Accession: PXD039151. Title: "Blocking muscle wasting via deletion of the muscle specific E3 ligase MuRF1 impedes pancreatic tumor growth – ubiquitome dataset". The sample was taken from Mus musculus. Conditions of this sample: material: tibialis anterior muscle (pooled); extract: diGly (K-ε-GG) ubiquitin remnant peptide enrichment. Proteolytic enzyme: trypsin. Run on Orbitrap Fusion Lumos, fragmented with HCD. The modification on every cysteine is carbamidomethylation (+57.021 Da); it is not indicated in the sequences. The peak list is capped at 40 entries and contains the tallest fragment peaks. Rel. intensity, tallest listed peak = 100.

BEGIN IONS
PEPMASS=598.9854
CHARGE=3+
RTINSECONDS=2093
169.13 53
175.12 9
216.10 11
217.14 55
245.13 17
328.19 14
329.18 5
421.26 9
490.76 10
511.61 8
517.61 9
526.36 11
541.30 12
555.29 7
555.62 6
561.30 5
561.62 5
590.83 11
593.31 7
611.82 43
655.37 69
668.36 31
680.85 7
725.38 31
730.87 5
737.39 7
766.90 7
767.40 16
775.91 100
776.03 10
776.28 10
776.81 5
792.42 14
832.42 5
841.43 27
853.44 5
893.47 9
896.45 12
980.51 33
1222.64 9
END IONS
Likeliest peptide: LMTNLK[+114.0429]STHPHFVR
Confidence: 99%
PTMs: a diglycine remnant of ubiquitin on K6
Error: -0.9 ppm
Peak identities: 775.91 is y12^2, 655.37 is y5, 217.14 is a2, 611.82 is y9^2, 980.51 is y8, 725.38 is y11^2, 668.36 is y10^2, 841.43 is y13^2, 245.13 is b2, 767.40 is y12-17^2, 792.42 is y6, 328.19 is y5^2, 541.30 is y4-17, 216.10 is internal TN, 490.76 is y8^2, 421.26 is y3, 1222.64 is y9, 517.61 is y12^3, 175.12 is y1, 893.47 is y7, 555.29 is b5-18, 593.31 is prec-17^3, 766.90 is y12-18^2, 832.42 is y13-18^2, 329.18 is internal TNL